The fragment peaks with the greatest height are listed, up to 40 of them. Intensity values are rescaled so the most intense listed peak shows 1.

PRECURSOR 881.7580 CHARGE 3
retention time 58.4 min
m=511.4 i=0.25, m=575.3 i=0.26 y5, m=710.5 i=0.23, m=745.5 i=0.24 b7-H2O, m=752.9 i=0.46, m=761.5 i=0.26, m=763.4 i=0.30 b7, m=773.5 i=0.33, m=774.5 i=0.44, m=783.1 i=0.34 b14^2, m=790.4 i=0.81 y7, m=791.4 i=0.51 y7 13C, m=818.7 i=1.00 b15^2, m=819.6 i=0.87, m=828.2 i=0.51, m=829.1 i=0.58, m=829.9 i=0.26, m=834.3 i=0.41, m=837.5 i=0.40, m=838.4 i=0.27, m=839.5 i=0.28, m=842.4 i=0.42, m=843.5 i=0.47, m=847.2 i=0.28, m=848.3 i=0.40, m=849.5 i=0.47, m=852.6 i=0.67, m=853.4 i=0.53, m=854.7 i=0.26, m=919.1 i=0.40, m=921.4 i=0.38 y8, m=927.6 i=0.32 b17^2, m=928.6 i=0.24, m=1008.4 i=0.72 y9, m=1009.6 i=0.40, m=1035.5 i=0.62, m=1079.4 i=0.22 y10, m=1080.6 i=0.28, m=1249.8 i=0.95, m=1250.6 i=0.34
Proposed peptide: VHISPNDIPPMESFASMNTPM(+15.99)ALK, probability 90%
Chemical formula: C115H183N29O36S3; Theoretical neutral mass: 2642.2543 Da; Error: -0.8 ppm; Intensity explained: 29%; Backbone bonds with an ion: 6 of 23; Protein match: Probable eukaryotic initiation factor 4A (TCDM_00483, V5BS80); Order not shown by the fragments: V1-D7, I8-F14, N18-T19, P20-K24

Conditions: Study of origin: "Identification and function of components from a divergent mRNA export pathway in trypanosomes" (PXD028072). Derived from Trypanosoma cruzi Dm28c. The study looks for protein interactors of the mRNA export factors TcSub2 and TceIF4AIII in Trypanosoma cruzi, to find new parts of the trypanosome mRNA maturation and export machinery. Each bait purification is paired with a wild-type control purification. The sample: strain: Dm28c; genotype: wild type. Protease: trypsin. These spectra were measured on LTQ Orbitrap XL ETD. Expect fragment mass errors of up to 0.5 m/z.